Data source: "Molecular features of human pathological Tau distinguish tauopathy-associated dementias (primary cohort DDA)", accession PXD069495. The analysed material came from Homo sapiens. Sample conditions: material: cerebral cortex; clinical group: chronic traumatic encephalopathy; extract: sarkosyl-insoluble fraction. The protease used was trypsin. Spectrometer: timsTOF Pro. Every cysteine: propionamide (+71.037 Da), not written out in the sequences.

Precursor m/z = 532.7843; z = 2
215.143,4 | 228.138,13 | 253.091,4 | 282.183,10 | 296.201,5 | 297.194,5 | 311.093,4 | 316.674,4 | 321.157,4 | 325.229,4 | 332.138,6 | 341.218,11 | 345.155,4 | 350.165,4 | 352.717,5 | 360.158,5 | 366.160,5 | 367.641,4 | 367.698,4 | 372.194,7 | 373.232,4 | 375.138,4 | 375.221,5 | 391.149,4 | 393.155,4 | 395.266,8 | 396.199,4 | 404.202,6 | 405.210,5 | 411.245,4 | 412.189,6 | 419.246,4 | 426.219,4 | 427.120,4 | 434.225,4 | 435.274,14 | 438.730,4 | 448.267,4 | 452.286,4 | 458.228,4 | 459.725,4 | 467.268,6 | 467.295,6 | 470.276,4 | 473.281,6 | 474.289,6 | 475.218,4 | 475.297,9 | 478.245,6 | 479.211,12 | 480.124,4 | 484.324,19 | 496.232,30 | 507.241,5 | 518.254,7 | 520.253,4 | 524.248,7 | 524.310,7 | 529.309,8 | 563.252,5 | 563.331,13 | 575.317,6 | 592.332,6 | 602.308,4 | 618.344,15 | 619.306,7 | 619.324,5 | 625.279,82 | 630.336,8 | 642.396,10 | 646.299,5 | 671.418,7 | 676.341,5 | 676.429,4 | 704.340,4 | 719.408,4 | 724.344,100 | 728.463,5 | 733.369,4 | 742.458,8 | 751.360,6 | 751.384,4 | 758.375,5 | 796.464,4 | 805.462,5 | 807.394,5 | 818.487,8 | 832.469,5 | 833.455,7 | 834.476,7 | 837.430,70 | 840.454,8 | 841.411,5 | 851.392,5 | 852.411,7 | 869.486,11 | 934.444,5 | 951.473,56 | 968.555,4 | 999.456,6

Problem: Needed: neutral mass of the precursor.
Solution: 1063.554 Da, which is the difference m/z − 1.00728 multiplied by 2.

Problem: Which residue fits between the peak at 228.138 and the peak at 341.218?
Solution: Spacing 113.080 -> leucine or isoleucine (L/I), residue mass 113.084.

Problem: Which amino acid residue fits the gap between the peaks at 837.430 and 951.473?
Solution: Gap 114.043: asparagine (N), residue mass 114.043.

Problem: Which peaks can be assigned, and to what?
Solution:
y3: 496.232
y4: 625.279
y5: 724.344
y6: 837.430
y7: 951.473
b2: 228.138
b3: 341.218
y2-NH3: 332.138
y3-NH3: 479.211
y7-NH3: 934.444

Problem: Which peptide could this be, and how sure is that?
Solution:
#1 INLVEFCR, confident, 99%

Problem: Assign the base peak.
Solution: What appears at m/z 724.344 is y5, namely the last 5 residues (VEFCR), charge 1+.